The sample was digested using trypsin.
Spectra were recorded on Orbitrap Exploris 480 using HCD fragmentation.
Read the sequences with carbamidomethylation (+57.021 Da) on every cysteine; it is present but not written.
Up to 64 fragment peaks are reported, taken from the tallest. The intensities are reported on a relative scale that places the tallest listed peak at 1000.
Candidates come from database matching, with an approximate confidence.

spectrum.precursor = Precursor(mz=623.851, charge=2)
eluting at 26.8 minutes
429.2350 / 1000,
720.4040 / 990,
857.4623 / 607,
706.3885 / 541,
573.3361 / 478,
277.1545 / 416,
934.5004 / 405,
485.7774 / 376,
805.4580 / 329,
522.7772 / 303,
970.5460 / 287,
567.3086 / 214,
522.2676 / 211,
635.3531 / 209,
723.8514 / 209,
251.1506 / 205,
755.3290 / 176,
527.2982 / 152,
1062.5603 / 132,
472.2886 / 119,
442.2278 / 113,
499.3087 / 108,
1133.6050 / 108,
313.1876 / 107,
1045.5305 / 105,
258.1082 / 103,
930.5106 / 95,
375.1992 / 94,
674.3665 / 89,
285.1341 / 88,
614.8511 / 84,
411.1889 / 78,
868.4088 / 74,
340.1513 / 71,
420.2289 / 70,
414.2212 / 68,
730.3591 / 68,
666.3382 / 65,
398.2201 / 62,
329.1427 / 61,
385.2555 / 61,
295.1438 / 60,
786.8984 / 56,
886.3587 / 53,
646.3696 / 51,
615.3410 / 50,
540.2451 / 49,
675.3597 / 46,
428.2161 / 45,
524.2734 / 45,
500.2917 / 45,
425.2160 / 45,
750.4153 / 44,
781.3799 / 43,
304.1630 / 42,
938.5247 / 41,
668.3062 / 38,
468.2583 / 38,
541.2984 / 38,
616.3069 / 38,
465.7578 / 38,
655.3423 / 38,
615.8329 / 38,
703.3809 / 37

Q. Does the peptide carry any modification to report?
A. Nope.

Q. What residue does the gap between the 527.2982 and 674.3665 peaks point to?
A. A difference of 147.0683 is observed; it matches phenylalanine (F), residue mass 147.0684.

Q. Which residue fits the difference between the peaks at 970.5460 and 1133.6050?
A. The interval measures 163.0590 and matches tyrosine (Y), residue mass 163.0633.

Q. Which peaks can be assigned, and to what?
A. 429.2350 = y7^2, 720.4040 = y6, 857.4623 = y7, 573.3361 = y5, 277.1545 = b2, 485.7774 = y8^2, 970.5460 = y8, 567.3086 = y9^2, 251.1506 = int LH, 527.2982 = b4, 472.2886 = y4, 1133.6050 = y9, 674.3665 = b5, 285.1341 = int HF, 614.8511 = prec-18^2, 420.2289 = y7-18^2, 398.2201 = int LHF, 385.2555 = y3, 646.3696 = a5, 615.3410 = prec-17^2, 703.3809 = y6-17

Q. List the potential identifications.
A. LYLHFTSPIR
Match probability: 0.99
Alternatives: -

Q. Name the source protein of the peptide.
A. exoribonuclease II (MXAN_0024, Q1DGB6), residues 479 to 488.

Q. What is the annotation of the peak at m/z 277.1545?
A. m/z 277.1545 is b2: the first 2 residues (LY), charge 1+.

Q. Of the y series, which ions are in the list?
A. y3, y4, y5, y6, y7, y8 and y9.

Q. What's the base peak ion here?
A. That peak, m/z 429.2350, is y7^2: the last 7 residues (HFTSPIR), charge 2+.